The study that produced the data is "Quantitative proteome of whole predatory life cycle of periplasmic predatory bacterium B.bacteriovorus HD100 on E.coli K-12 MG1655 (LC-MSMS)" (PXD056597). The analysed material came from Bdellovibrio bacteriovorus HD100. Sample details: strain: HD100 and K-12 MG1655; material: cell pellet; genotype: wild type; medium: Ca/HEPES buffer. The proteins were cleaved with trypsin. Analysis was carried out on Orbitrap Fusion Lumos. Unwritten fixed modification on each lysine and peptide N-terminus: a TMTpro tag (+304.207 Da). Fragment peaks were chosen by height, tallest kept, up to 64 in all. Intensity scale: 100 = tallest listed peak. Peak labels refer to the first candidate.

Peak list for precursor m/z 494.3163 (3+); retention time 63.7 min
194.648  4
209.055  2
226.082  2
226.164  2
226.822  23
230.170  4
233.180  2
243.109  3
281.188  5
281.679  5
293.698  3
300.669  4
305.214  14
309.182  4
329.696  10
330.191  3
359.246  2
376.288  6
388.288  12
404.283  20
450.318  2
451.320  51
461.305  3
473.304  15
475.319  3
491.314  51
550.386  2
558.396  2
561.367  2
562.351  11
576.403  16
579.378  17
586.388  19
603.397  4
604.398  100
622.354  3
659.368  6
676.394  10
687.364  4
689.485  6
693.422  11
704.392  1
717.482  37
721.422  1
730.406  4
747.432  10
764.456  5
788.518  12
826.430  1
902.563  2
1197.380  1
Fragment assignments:
451.320,y1
226.164,y1²⁺
579.378,y2
693.422,y3
764.456,y4
404.283,b1
491.314,b2
604.398,b3
717.482,b4
788.518,b5
902.563,b6
561.367,y2-H2O
562.351,y2-NH3
281.679,y2-NH3²⁺
676.394,y3-NH3
747.432,y4-NH3
473.304,b2-H2O
586.388,b3-H2O
376.288,a1
576.403,a3
689.485,a4
243.109,int NQ
305.214,cleaved tag
Top candidate: VSLLANQK
Probability: 0.99
Modifications: only the fixed ones
Formula: C54[13C]14H119N13[15N]4O18
Calculated mass: 1479.9270 Da
Precursor mass error: +0.0 ppm
Protein: Beta sliding clamp (dnaN, Q6MRS0)
Species: Bdellovibrio bacteriovorus
Observed mass: 1479.927 Da
Order not fixed by the main ion series: none